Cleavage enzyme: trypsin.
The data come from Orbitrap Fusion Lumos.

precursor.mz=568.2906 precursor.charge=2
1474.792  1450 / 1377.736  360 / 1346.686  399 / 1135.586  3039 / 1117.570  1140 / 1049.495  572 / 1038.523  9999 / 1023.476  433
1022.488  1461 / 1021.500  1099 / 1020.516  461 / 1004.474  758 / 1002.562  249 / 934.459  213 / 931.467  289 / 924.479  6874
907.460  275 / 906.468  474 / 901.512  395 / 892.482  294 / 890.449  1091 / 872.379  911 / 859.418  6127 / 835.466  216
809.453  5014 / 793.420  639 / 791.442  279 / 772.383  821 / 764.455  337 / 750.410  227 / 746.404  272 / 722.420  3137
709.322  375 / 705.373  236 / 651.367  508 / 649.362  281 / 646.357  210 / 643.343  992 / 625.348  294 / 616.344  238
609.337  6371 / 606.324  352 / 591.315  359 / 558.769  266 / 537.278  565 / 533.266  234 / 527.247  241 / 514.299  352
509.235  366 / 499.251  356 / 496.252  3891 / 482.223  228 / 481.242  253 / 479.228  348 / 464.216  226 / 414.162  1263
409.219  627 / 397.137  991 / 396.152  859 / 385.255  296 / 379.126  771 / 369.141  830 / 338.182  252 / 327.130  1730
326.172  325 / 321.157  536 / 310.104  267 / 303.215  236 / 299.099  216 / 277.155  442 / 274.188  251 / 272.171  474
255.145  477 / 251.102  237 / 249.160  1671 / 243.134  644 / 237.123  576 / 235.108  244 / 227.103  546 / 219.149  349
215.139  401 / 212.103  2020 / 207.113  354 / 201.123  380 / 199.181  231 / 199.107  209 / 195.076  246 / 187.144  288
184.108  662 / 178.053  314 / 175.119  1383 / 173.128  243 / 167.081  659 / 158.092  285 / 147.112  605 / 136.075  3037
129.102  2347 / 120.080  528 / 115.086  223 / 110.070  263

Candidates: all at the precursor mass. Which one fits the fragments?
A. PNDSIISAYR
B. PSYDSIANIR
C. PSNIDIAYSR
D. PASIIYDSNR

Option A: PNDSIISAYR. Count of matched b and y ions: 13 for A, 2 for B, 5 for C and 2 for D.

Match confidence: 0.99
Assignments: 136.08 immonium Y, 158.09 y1-NH3, 173.13 internal-SI-CO, 175.12 y1, 184.11 a2, 195.08 b2-NH3, 201.12 internal-SI, 207.11 internal-AY-CO, 212.10 b2, 235.11 internal-AY, 310.10 b3-NH3, 321.16 y2-NH3, 327.13 b3, 338.18 y2, 396.15 b4-H2O, 397.14 b4-NH3, 409.22 y3, 414.16 b4, 479.23 y4-NH3, 496.25 y4, 499.25 a5, 509.24 b5-H2O, 527.25 b5, 609.34 y5, 722.42 y6, 791.44 y7-H2O, 809.45 y7, 906.47 y8-H2O, 907.46 y8-NH3, 924.48 y8, 1020.52 y9-H2O, 1021.50 y9-NH3, 1038.52 y9